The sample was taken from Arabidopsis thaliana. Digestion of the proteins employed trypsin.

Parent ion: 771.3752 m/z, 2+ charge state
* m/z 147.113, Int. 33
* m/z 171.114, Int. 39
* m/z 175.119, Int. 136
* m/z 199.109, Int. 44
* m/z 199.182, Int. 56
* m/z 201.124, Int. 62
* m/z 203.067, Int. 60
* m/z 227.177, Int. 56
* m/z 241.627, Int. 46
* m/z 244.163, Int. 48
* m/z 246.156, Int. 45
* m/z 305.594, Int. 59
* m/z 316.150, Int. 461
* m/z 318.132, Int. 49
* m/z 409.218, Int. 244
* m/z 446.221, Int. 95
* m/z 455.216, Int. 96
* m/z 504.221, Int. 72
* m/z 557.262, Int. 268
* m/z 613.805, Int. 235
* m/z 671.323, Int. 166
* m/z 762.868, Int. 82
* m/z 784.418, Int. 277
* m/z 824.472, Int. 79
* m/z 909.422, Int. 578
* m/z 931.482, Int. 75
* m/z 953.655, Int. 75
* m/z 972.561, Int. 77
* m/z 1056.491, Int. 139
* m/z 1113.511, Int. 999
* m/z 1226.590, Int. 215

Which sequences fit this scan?
SDLIGFHTFDYAR, near certain, 99%

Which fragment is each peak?
175.12 = y1 | 246.16 = y2 | 409.22 = y3 | 671.32 = y5 | 909.42 = y7 | 455.22 = y7 2+ | 1056.49 = y8 | 1113.51 = y9 | 557.26 = y9 2+ | 1226.59 = y10 | 613.81 = y10 2+ | 203.07 = b2 | 316.15 = b3 | 762.87 = p-NH3 2+ | 171.11 = IG internal | 199.18 = LI-CO internal | 227.18 = LI internal